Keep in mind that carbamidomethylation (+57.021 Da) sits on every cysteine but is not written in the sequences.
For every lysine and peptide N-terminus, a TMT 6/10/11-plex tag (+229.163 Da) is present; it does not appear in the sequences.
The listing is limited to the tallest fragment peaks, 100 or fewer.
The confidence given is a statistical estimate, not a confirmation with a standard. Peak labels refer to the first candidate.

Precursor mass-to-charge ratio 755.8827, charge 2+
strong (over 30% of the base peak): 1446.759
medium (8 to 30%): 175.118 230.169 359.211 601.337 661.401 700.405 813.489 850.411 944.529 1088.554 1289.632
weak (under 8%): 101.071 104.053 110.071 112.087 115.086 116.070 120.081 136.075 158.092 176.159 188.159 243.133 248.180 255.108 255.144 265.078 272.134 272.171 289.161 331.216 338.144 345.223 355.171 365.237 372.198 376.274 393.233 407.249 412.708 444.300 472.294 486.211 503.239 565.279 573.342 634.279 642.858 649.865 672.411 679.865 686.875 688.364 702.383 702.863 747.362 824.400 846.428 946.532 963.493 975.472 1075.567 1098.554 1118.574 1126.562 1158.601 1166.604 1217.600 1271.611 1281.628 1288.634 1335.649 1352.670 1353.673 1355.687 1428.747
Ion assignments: 175.118 -> y1 +R | 289.161 -> y2 +N | 359.211 -> b1 +E | 472.294 -> b2 +L | 601.337 -> b3 +E | 700.405 -> b4 +V | 813.489 -> b5 +L | 944.529 -> b6 +M | 1075.567 -> b7 +M | 158.092 -> y1-NH3 | 272.134 -> y2-NH3 | 372.198 -> y3-CH4SO | 503.239 -> y4-CH4SO | 634.279 -> y5-CH4SO | 846.428 -> y7-CH4SO | 975.472 -> y8-CH4SO | 1088.554 -> y9-CH4SO | 1158.601 -> b8-CH4SO | 331.216 -> a1 | 444.300 -> a2 | 573.342 -> a3 | 672.411 -> a4 | 747.362 -> p-NH3 2+ | 104.053 -> immonium M | 112.087 -> immonium R-NH3 | 230.169 -> cleaved tag
Call: ELEVLMMM(ox)NR
Probability: 85%
Alternatives: ELEVLMM(ox)MNR (15%)
These differ only in where the modification sits.
Modified residues: oxidation on M8
Theoretical neutral mass: 1509.7556 Da
Precursor mass error: -3.2 ppm
Explained intensity: 37%
Bonds covered: 9 of 9
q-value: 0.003
Source protein: 60S ribosomal protein L32 (NEMVEDRAFT_v1g240738, A7RU93)
Taxon: Nematostella vectensis
Order taken from the database: none

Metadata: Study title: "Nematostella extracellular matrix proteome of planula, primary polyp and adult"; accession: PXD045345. Sample: Nematostella vectensis. The sample: material: decellularized mesoglea (extracellular matrix). The peptides result from digestion with trypsin. Spectra were acquired on Q Exactive.